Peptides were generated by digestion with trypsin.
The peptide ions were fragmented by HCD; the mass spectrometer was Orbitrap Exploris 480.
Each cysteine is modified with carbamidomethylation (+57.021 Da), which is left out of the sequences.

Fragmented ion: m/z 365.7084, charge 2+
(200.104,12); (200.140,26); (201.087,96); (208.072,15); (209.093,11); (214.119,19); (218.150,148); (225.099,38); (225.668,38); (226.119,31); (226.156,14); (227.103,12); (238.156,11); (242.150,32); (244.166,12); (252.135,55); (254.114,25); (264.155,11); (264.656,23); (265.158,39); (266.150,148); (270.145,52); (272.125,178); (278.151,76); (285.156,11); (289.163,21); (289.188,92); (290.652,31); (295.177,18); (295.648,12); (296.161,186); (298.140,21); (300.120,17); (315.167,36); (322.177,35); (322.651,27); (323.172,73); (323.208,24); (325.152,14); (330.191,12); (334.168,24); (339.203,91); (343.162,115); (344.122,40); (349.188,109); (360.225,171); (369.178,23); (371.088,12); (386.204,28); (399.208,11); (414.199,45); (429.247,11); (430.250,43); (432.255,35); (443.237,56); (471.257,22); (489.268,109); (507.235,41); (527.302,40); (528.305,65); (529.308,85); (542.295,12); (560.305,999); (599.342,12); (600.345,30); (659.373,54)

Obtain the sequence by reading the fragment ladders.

Converting the precursor at m/z 365.7084 (2+) to neutral mass gives 729.402 Da.

Stepping through the y ions from the C-terminus, beginning from water plus a proton (19.018):
y2 218.150: +199.132 = a gap that fits A + K (order open)
y3 289.188: +71.038 = A
y4 360.225: +71.037 = A
y5 489.268: +129.043 = E
y6 560.305: +71.037 = A
y7 659.373: +99.068 = V
Mass difference, last y ion to MH+: 71.04 = A

Sequence with mass gaps: AVAEAA[gap 199.132].

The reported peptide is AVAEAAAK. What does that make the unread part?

199.132 Da is AK, whose residues add up to 199.132.
Total: 729.402 Da calculated, 729.402 Da from the precursor.

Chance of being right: 99%
Peaks accounted for:
  200.140 y2-H2O
  201.087 internal AE
  214.119 internal AAA
  218.150 y2
  242.150 b3
  254.114 internal AEA-H2O
  272.125 internal AEA
  289.188 y3
  330.191 y7++
  343.162 internal AEAA
  360.225 y4
  471.257 y5-H2O
  489.268 y5
  542.295 y6-H2O
  560.305 y6
  659.373 y7